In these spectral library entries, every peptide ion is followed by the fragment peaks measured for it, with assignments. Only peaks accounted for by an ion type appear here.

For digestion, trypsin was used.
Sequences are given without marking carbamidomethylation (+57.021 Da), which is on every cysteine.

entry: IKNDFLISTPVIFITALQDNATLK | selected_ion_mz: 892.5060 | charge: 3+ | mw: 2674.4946
peak_mz	INTENSITY	assignment
197.129	13	internal PV
201.123	7	internal IS
215.138	7	internal IT
233.165	15	internal FL-CO
261.161	9	internal FL
298.178	17	internal TPV
310.212	16	internal PVI
385.207	9	internal STPV
457.278	12	internal PVIF
570.361	8	internal PVIFI
618.325	14	b5
661.351	40	y6
671.407	11	internal PVIFIT
731.411	18	b6
772.388	17	y7-NH3
789.417	72	y7
844.492	33	b7
902.484	70	y8
973.522	56	y9
1032.562	13	b9
1074.583	100	y10
1187.651	33	y11
1228.683	32	b11
1334.728	29	y12
1341.781	17	b12
$$$$
Confidence: very high, 99%

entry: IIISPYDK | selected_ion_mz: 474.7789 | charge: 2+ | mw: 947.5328
peak_mz	INTENSITY	assignment
227.178	22	b2
262.145	100	y2
330.149	25	internal SPY-H2O
348.158	18	internal SPY
376.155	63	internal PYD
425.200	39	y3
504.242	18	y4-H2O
522.258	89	y4
591.286	25	y5-H2O
609.300	39	y5
704.359	8	y6-H2O
722.382	30	y6
835.442	7	y7
$$$$
Confidence: very high, 99%

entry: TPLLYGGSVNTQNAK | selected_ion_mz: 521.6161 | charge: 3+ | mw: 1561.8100
peak_mz	INTENSITY	assignment
312.198	100	b3
315.167	14	y3-NH3
332.197	37	y3
443.231	26	y4-NH3
460.245	15	y4
560.345	18	a5
561.298	51	y5
570.327	20	b5-H2O
588.332	11	b5
657.333	46	y6-H2O
658.308	31	y6-NH3
675.349	40	y6
771.397	13	b8-H2O
789.409	11	b8
$$$$
Confidence: very high, 99%

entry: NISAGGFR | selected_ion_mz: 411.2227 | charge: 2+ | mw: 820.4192
peak_mz	INTENSITY	assignment
175.121	5	y1
273.120	5	internal SAGG
362.186	12	y3-NH3
436.223	12	y4
507.262	14	y5
576.291	7	y6-H2O
577.275	11	y6-NH3
594.300	100	y6
707.383	3	y7
$$$$
Confidence: very high, 99%